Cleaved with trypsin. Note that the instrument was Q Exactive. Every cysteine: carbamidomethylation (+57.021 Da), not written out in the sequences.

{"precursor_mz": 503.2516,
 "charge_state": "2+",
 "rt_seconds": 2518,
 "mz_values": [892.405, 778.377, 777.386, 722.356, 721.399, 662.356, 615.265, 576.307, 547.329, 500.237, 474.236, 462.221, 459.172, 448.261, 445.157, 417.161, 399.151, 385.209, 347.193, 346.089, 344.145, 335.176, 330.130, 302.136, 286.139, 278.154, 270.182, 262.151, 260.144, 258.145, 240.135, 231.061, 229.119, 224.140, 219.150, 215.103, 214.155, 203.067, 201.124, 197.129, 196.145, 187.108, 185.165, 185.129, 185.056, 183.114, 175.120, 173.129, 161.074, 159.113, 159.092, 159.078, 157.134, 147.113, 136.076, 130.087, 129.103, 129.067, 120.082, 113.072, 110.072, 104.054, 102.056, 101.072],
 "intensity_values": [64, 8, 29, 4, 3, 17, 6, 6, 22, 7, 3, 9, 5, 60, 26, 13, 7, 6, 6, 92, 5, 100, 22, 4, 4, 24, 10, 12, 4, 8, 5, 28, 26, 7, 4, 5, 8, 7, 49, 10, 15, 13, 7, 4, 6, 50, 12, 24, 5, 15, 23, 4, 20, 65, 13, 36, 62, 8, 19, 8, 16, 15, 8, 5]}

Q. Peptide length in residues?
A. 9 residues long.

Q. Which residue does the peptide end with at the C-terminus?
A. Residue: lysine (K).

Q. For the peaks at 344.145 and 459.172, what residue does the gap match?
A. That is a gap of 115.027, so it matches aspartate (D) (residue mass 115.027).

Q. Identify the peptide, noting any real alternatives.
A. LDDDVIGMK
Confidence in the match: probable, 90%
Not ruled out: IDDDVIGMK, outside chance, 10%
Mass alone cannot separate the I and L versions.

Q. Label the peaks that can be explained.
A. 104.054 -> M immonium; 129.103 -> y1-H2O; 130.087 -> y1-NH3; 147.113 -> y1; 187.108 -> internal DV-CO; 201.124 -> a2; 203.067 -> internal DD-CO; 215.103 -> internal DV; 229.119 -> b2; 231.061 -> internal DD; 260.144 -> y2-H2O; 270.182 -> internal VIG; 278.154 -> y2; 330.130 -> internal DDV; 335.176 -> y3; 344.145 -> b3; 346.089 -> internal DDD; 385.209 -> internal DVIG; 445.157 -> internal DDDV; 448.261 -> y4; 459.172 -> b4; 547.329 -> y5; 662.356 -> y6; 777.386 -> y7; 892.405 -> y8

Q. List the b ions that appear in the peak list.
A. b2, b3 and b4.